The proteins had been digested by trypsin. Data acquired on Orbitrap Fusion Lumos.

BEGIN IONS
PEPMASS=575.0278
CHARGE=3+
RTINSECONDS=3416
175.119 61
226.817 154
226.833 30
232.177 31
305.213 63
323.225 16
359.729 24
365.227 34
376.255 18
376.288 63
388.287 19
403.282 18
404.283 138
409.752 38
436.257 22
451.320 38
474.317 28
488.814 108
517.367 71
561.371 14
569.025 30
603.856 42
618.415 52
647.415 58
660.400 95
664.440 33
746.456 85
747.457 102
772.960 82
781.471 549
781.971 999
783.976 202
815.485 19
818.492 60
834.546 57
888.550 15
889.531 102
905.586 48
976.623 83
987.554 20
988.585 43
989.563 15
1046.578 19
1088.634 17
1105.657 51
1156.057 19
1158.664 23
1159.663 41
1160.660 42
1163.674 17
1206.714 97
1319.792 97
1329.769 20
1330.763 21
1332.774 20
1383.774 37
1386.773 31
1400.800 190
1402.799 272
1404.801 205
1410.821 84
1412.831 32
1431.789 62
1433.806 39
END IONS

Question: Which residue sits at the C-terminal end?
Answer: The residue is arginine (R).

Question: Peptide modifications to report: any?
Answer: Yes, it bears a TMTpro tag on the N-terminus and a TMTpro tag on K10.

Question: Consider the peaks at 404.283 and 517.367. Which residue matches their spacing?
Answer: The gap is 113.084, which matches leucine or isoleucine (L/I), residue mass 113.084.

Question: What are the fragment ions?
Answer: 175.12 = y1; 664.44 = y3; 834.55 = y5; 905.59 = y6; 976.62 = y7; 488.81 = y7++; 1105.66 = y8; 1206.71 = y9; 603.86 = y9++; 1319.79 = y10; 660.40 = y10++; 404.28 = b1; 517.37 = b2; 618.42 = b3; 747.46 = b4; 818.49 = b5; 889.53 = b6; 647.42 = y3-NH3; 359.73 = y4-NH3++; 888.55 = y6-NH3; 1088.63 = y8-NH3; 376.29 = a1; 569.03 = precursor-H2O+++; 561.37 = int. AGK(tmtpro); 305.21 = whole tag

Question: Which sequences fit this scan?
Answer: (tmtpro)-VLTEAAVAGK(tmtpro)R
Reliability: 0.99